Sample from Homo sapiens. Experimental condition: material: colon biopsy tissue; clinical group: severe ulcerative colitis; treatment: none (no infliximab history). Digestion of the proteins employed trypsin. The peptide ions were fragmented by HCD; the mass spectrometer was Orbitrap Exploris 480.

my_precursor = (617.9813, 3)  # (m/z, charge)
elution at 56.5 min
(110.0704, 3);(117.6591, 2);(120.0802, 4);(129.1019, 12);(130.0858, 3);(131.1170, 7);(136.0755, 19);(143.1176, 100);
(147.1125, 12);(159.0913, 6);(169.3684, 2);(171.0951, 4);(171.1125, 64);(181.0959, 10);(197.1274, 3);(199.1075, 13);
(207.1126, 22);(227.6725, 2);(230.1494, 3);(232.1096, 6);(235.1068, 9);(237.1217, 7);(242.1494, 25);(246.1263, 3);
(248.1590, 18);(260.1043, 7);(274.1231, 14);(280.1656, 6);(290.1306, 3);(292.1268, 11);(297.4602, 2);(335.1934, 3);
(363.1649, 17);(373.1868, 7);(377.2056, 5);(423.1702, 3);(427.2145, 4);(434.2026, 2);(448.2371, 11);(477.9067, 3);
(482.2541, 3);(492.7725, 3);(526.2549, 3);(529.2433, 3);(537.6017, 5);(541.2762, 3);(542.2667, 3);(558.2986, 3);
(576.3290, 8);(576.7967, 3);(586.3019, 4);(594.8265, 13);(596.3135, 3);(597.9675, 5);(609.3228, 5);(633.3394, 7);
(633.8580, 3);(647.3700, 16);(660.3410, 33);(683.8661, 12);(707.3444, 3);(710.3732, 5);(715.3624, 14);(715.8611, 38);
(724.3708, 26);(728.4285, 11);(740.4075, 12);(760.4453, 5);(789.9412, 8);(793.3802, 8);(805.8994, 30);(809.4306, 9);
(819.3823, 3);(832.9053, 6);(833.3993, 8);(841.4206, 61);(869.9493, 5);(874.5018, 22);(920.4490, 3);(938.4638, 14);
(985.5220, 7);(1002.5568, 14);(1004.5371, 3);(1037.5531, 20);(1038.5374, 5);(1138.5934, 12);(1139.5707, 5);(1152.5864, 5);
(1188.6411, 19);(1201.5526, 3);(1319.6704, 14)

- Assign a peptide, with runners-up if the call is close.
  AVAYQMWQNLAKAETK
Estimated probability: 99%

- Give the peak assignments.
  m/z 147.1125: y1
m/z 248.1590: y2
m/z 377.2056: y3
m/z 448.2371: y4
m/z 576.3290: y5
m/z 647.3700: y6
m/z 760.4453: y7
m/z 874.5018: y8
m/z 1002.5568: y9
m/z 1188.6411: y10
m/z 594.8265: y10²⁺
m/z 1319.6704: y11
m/z 660.3410: y11²⁺
m/z 724.3708: y12²⁺
m/z 805.8994: y13²⁺
m/z 537.6017: y13³⁺
m/z 841.4206: y14²⁺
m/z 171.1125: b2
m/z 242.1494: b3
m/z 129.1019: y1-H2O
m/z 130.0858: y1-NH3
m/z 230.1494: y2-H2O
m/z 985.5220: y9-NH3
m/z 492.7725: y9-H2O²⁺
m/z 586.3019: y10-NH3²⁺
m/z 715.3624: y12-H2O²⁺
m/z 715.8611: y12-NH3²⁺
m/z 832.9053: y14-NH3²⁺
m/z 143.1176: a2
m/z 207.1126: int. AY-CO
m/z 232.1096: int. QM-CO
m/z 235.1068: int. AY
m/z 260.1043: int. QM
m/z 292.1268: int. YQ
m/z 363.1649: int. AYQ
m/z 423.1702: int. YQM
m/z 136.0755: Imm-Y
m/z 159.0913: Imm-W